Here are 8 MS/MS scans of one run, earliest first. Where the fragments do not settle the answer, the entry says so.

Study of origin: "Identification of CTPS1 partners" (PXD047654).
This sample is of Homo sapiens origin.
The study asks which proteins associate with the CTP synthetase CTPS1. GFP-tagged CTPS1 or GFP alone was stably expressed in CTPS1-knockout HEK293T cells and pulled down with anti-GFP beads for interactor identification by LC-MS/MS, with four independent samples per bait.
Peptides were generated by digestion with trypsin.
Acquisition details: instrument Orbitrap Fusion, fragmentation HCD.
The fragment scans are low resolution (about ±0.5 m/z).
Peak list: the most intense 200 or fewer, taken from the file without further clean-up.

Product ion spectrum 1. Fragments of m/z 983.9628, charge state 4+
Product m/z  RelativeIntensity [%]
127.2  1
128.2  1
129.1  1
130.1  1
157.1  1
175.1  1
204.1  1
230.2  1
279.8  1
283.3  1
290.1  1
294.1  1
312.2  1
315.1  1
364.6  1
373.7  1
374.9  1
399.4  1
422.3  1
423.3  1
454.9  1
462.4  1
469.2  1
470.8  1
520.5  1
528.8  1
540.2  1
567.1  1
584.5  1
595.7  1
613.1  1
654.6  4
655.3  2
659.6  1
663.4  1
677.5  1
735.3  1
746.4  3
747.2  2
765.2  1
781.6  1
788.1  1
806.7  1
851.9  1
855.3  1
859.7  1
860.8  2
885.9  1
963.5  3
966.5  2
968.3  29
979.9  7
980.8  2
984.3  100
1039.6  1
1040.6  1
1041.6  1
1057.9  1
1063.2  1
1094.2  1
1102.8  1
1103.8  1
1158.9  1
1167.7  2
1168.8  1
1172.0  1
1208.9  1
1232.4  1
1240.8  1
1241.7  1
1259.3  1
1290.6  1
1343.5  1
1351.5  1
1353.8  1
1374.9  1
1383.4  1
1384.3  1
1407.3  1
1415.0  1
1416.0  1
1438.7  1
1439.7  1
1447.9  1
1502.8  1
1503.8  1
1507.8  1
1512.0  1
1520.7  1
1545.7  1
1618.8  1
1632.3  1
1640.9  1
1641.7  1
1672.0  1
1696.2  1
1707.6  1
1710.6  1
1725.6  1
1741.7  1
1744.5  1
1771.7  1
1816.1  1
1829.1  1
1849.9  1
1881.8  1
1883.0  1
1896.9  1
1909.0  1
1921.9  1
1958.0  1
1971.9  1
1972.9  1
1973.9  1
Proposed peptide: RPQYSNPPVQGEVM[+15.9949]EGADNQGAGEQGRPVRQNMYR as its M+1 isotope
Probability correct: 80%
Peak annotations: 175.1 y1; 469.2 y3; 966.5 y7; 654.6 y17+++; 1102.8 y20++; 1240.8 y22++; 860.8 y23+++; 1383.4 y25++; 1063.2 y29+++; 746.4 b6; 1039.6 b9; 1167.7 b10; 584.5 b10++; 613.1 b11++; 677.5 b12++; 747.2 b6 isotope; 1040.6 b9 isotope; 1168.8 b10 isotope

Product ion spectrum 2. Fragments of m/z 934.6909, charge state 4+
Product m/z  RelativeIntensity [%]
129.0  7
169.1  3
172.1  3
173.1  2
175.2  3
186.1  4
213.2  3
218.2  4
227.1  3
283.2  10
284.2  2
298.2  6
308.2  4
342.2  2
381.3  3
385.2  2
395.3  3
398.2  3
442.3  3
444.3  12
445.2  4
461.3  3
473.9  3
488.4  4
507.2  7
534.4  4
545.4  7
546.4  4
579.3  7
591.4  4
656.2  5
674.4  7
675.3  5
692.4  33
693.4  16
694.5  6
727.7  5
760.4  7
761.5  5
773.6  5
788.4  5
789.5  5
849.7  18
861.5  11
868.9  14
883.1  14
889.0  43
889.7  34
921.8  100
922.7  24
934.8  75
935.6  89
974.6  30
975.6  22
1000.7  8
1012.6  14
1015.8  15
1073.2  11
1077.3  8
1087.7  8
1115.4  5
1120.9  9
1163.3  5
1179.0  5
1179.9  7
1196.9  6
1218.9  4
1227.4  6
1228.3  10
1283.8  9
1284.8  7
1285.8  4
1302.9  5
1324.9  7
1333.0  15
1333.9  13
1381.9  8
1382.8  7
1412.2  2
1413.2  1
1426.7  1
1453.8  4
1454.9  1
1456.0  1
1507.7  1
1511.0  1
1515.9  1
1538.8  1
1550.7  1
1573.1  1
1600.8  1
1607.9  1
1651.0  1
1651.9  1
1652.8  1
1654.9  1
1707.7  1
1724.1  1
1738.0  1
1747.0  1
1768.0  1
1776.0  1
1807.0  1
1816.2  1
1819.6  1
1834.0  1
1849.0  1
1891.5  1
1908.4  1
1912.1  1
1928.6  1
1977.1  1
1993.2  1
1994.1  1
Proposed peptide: TGKEYIPGQPPLSQSSDSSPTRNS[+79.9663]EPAGLETPEAK
Probability correct: 75%
Next best: TGKEYIPGQPPLSQSSDSS[+79.9663]PTRNSEPAGLETPEAK [10%]; TGKEYIPGQPPLSQSSDSSPT[+79.9663]RNSEPAGLETPEAK [10%]
Same sequence; the site is what is uncertain.
Peak annotations (first sequence): 218.2 y2; 444.3 y4; 545.4 y5; 1012.6 y10; 1077.3 y20++; 1120.9 y21++; 1228.3 y23++; 1381.9 y26++; 921.8 y26+++; 579.3 b5; 692.4 b6; 789.5 b7; 395.3 b7++; 974.6 b9; 1179.0 y23-H3PO4++; 398.2 b4-H2O; 889.0 y16++ or y26-H3PO4+++; 1015.8 y29+++ or b29-H2O+++; 1333.0 y25++ or y26-H3PO4++; 445.2 y4 isotope; 693.4 b6 isotope; 975.6 b9 isotope

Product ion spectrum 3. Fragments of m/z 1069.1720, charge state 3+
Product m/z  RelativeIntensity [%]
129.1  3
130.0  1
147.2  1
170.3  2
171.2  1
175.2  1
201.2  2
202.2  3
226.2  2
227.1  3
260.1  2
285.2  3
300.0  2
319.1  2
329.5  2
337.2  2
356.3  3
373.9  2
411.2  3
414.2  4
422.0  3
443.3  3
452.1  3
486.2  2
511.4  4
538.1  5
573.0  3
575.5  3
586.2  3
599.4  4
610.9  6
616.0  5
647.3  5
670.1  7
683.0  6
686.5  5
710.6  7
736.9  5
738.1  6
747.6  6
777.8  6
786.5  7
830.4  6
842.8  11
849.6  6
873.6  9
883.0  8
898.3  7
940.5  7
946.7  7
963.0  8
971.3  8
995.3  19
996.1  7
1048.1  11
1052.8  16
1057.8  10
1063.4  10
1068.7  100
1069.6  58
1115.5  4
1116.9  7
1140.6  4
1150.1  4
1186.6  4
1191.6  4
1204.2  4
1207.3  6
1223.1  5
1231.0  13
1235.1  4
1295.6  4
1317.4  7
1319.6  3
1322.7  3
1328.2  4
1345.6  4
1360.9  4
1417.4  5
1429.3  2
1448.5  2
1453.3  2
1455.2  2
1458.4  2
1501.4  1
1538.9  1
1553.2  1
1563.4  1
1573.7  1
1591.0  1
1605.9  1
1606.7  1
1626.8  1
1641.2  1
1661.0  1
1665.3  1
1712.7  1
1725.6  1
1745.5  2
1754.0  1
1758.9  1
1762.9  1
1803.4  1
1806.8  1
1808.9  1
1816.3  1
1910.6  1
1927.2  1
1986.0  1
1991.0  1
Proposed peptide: GINSNSTANLEDPEVGDAESM[+15.9949]AISEPIKGSR as its M+1 isotope
Probability correct: 98%
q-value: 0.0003
Peak annotations: 175.2 y1; 319.1 y3; 329.5 y6++; 786.5 y7; 873.6 y8; 1057.8 y10; 1606.7 y15; 1762.9 y17; 946.7 y18++; 995.3 y19++; 1052.8 y20++; 1116.9 y21++; 1231.0 y23++; 1417.4 y27++; 285.2 b3; 486.2 b5; 1186.6 y11-H2O; 1295.6 b13-H2O

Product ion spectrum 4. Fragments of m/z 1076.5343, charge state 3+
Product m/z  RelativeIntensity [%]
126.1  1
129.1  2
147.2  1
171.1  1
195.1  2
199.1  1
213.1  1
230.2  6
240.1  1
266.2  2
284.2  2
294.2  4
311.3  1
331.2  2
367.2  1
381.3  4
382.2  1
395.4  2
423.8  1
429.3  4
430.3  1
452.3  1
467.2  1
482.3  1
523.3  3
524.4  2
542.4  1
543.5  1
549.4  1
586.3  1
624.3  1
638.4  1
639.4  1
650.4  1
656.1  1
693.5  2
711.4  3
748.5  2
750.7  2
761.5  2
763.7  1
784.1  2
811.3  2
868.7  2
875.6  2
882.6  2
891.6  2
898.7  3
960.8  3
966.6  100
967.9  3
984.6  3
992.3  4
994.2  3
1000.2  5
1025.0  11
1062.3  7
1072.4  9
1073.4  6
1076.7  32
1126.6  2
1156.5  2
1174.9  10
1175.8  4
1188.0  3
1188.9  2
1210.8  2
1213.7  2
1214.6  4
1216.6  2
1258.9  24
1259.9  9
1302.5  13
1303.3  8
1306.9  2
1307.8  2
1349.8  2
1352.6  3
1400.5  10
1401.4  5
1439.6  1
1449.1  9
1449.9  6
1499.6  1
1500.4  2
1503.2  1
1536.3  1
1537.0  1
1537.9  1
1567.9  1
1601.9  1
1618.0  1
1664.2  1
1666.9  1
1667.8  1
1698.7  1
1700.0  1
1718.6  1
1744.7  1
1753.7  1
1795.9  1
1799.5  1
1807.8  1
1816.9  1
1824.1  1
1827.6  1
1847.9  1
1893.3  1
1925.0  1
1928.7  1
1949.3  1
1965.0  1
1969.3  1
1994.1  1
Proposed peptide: TQTPPVSPAPQ[+0.9840]PTEERLPSSPVYEDAASFK
Probability correct: 70%
Next best: TQTPPVSPAPQPTEERLPSSPVYEDAASFK as its M+1 isotope [20%]
Either deamidation, or the instrument picked a heavier isotope.
Peak annotations (first sequence): 294.2 y2; 381.3 y3; 523.3 y5; 898.7 y16++; 1062.3 y19++; 1174.9 y21++; 1210.8 y22++; 1258.9 y23++; 1302.5 y24++; 1352.6 y25++; 1400.5 y26++; 1449.1 y27++; 966.6 y27+++; 230.2 b2; 331.2 b3; 711.4 b7; 693.5 b7-H2O; 382.2 y3 isotope

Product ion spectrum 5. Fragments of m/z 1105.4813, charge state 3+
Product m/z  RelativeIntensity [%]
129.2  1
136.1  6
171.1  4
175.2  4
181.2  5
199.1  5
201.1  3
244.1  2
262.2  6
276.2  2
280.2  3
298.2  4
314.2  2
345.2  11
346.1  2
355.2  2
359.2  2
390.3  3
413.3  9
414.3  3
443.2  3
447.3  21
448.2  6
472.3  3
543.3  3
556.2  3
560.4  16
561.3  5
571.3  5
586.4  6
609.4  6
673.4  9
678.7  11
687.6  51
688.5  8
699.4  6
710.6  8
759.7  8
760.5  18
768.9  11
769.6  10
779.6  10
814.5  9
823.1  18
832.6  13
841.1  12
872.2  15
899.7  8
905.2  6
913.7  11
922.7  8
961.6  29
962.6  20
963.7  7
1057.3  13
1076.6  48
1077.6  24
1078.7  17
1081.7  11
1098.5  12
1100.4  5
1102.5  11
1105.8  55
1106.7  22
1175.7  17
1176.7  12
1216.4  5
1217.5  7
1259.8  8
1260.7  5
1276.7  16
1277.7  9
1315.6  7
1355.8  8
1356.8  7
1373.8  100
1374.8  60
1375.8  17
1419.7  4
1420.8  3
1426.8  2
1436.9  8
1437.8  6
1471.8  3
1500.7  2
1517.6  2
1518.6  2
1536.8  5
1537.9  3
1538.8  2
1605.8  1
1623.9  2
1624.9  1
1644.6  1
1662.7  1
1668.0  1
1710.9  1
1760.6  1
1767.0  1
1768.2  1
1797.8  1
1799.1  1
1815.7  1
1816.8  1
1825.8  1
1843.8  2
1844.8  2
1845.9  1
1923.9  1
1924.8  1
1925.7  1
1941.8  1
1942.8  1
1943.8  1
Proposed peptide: SGMS[+79.9663]PEQSRFQSDSSSYPTVDSNSLLGQSR
Probability correct: 85%
Next best: SGMSPEQS[+79.9663]RFQSDSSSYPTVDSNSLLGQSR [10%]
Same sequence; the site is what is uncertain.
Mass error: +0.8 ppm; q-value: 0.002
Peak annotations (first sequence): 175.2 y1; 262.2 y2; 390.3 y3; 447.3 y4; 560.4 y5; 673.4 y6; 760.5 y7; 961.6 y9; 1076.6 y10; 1175.7 y11; 1276.7 y12; 1373.8 y13; 687.6 y13++; 768.9 y14++; 1623.9 y15; 1710.9 y16; 899.7 y17++; 1259.8 y23++; 1436.9 y26++; 276.2 b3; 443.2 b4; 1315.6 b11; 1517.6 b13; 759.7 b13++; 1941.8 b17; 244.1 y2-H2O; 543.3 y5-NH3; 1355.8 y13-H2O; 345.2 b4-H3PO4; 571.3 b6-H3PO4; 699.4 b7-H3PO4; 1217.5 b11-H3PO4; 609.4 b11-H3PO4++; 1419.7 b13-H3PO4; 710.6 b13-H3PO4++; 841.1 b16-H3PO4++; 1843.8 b17-H3PO4; 922.7 b17-H3PO4++; 136.1 imm(Y); 448.2 y4 isotope; 561.3 y5 isotope; 962.6 y9 isotope; 1077.6 y10 isotope; 1176.7 y11 isotope; 1277.7 y12 isotope; 1374.8 y13 isotope; 1420.8 b13-H3PO4 isotope; 1624.9 y15 isotope; 1844.8 b17-H3PO4 isotope; 1942.8 b17 isotope

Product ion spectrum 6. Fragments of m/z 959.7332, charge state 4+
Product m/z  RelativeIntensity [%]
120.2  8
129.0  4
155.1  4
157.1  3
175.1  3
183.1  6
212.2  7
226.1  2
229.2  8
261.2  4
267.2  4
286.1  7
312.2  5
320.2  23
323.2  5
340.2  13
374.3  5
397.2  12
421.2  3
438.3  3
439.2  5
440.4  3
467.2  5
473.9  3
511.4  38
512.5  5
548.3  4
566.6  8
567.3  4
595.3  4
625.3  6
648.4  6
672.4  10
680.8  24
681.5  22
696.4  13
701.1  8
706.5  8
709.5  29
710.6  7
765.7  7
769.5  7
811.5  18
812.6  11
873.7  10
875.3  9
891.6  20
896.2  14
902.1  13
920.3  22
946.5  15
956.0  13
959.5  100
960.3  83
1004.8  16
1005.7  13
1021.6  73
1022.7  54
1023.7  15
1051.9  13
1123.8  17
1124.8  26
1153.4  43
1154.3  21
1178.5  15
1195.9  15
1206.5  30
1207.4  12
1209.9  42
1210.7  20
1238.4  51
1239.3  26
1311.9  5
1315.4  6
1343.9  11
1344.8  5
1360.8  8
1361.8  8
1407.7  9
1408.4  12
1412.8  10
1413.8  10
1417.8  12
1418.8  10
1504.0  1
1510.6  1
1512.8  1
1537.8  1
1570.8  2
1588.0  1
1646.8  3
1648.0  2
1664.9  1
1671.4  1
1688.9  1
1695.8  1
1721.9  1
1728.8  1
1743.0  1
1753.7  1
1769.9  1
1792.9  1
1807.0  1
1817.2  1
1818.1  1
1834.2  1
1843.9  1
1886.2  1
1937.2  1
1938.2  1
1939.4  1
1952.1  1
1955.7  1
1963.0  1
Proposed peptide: GDFFPPERPQQLPHGLGGIGM[+15.9949]GLGPGGQPIDANHLNK as its M+1 isotope
Probability correct: 85%
Peak annotations: 261.2 y2; 374.3 y3; 511.4 y4; 625.3 y5; 696.4 y6; 811.5 y7; 1021.6 y9; 1360.8 y13; 680.8 y13++; 1417.8 y14; 709.5 y14++; 1123.8 y33+++; 320.2 b3; 467.2 b4; 946.5 b8; 473.9 b8++; 1412.8 b12; 1646.8 b14; 701.1 b20+++; 1124.8 b21++; 1153.4 b22++; 1209.9 b23++; 1238.4 b24++; 1315.4 b26++; 1343.9 b27++; 1407.7 b28++; 155.1 b2-H2O; 439.2 a4; 896.2 b27+++ or y18++; 120.2 imm(F); 512.5 y4 isotope; 812.6 y7 isotope; 1361.8 y13 isotope; 1413.8 b12 isotope; 1418.8 y14 isotope; 1648.0 b14 isotope

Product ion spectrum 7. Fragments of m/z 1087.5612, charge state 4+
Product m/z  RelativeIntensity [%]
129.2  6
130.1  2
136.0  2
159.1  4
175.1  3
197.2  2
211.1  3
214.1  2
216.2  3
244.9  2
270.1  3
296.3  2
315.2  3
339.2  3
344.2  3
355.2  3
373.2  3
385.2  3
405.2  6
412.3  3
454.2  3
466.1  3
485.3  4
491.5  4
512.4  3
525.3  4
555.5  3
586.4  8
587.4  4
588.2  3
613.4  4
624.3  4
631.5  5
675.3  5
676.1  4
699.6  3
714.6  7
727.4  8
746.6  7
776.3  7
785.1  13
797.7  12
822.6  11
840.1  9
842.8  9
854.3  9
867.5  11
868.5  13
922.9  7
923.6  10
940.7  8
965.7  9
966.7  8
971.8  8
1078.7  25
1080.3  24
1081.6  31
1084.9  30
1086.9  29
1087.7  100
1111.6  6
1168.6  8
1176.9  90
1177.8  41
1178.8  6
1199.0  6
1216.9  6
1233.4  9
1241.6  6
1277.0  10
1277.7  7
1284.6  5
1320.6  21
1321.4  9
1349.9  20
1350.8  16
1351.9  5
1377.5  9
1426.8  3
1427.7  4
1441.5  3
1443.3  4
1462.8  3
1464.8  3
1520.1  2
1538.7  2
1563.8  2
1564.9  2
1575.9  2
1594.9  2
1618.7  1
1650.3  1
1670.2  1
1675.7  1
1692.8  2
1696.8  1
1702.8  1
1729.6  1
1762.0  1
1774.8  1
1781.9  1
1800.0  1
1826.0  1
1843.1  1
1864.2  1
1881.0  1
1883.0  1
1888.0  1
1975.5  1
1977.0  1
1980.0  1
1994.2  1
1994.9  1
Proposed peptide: SKPSEPIQPVNTWEISSLPSSTVTSETLPSSLSPSVEKYR as its M+2 isotope
Probability correct: 98%
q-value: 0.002
Peak annotations: 175.1 y1; 965.7 y8; 1078.7 y9; 1349.9 y12; 1462.8 y13; 1084.9 y20++; 1176.9 y22++; 785.1 y22+++; 822.6 y23+++; 1277.0 y24++; 1320.6 y25++; 1441.5 y27++; 216.2 b2; 867.5 b8; 1464.8 b13; 797.7 b14++; 854.3 b15++; 1994.2 b18; 296.3 b3-NH3; 512.4 b5-NH3; 1233.4 y23++ or b23++; 136.0 imm(Y); 159.1 imm(W); 1350.8 y12 isotope

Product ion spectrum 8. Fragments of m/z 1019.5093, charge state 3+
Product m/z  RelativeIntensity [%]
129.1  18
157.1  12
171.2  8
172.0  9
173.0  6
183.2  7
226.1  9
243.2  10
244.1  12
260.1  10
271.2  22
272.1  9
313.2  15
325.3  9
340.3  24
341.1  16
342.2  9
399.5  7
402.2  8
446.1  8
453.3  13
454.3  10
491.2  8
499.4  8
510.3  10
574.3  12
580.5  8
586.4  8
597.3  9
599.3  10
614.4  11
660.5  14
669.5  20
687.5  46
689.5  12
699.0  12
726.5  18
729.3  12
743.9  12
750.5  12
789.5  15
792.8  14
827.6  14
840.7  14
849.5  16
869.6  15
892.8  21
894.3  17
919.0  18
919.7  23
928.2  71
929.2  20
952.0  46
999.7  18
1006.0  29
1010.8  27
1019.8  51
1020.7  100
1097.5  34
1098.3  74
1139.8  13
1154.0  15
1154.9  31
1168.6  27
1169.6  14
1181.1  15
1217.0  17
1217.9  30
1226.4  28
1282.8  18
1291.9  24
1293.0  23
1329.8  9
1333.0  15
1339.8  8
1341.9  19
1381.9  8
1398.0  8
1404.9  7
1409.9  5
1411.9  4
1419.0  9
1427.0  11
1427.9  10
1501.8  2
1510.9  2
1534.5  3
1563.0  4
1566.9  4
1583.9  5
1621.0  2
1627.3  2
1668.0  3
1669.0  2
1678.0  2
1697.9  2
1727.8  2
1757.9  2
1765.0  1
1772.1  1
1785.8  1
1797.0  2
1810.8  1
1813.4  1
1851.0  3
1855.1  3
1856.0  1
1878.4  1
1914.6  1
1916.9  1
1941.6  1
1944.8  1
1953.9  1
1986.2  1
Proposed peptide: GDSVSKLPKGPSEN[+0.9840]GELSAPLELGSMVNGVS
Probability correct: 70%
Peak annotations: 750.5 y8; 260.1 b3; 446.1 b5; 574.3 b6; 687.5 b7; 1583.9 b16; 792.8 b16++; 892.8 b18++; 1855.1 b19; 928.2 b19++; 1097.5 b22++; 1154.0 b23++; 1226.4 b25++; 1291.9 b26++; 1427.0 b29++; 244.1 y3-H2O; 1757.9 y18-NH3; 669.5 b7-H2O; 919.0 b19-H2O++; 1282.8 b13 or b26-H2O++; 1856.0 b19 isotope